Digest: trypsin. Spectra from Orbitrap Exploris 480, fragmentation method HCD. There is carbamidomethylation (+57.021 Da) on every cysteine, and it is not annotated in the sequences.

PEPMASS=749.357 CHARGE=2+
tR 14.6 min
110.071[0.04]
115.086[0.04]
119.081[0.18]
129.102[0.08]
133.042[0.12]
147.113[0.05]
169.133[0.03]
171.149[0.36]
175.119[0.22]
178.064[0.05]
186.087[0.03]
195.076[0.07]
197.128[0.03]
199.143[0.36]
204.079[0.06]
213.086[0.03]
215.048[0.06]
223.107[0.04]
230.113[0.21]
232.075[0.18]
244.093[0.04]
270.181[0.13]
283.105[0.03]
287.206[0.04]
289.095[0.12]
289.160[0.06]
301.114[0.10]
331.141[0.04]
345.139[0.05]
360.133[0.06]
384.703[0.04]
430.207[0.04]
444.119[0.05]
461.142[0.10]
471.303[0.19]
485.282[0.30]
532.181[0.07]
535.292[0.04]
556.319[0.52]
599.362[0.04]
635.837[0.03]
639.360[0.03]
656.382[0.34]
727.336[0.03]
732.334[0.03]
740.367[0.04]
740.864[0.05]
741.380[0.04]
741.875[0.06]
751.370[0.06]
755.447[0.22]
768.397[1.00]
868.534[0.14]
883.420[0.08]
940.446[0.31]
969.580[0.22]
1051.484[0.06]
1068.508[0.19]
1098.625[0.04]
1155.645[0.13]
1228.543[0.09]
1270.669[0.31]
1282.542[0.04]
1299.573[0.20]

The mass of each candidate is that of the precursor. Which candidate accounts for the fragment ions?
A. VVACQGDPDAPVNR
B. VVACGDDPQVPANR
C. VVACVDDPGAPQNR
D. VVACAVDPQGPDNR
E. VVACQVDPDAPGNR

A fits best.

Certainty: 99%
Ion assignments: imm. C(cam) at 133.042, internal PV-CO at 169.133, a2 at 171.149, y1 at 175.119, internal QG at 186.087, internal PV at 197.128, b2 at 199.143, internal AC-CO at 204.079, internal DP at 213.086, internal AC at 232.075, b3 at 270.181, internal CQ at 289.095, y2 at 289.160, internal QGD at 301.114, internal VAC at 331.141, internal ACQ at 360.133, y7++ at 384.703, b4 at 430.207, internal CQGD at 461.142, y4 at 485.282, y5 at 556.319, y7-NH3 at 751.370, y7 at 768.397, y8 at 883.420, y9 at 940.446, y10-NH3 at 1051.484, y10 at 1068.508, y11 at 1228.543, y12-NH3 at 1282.542, y12 at 1299.573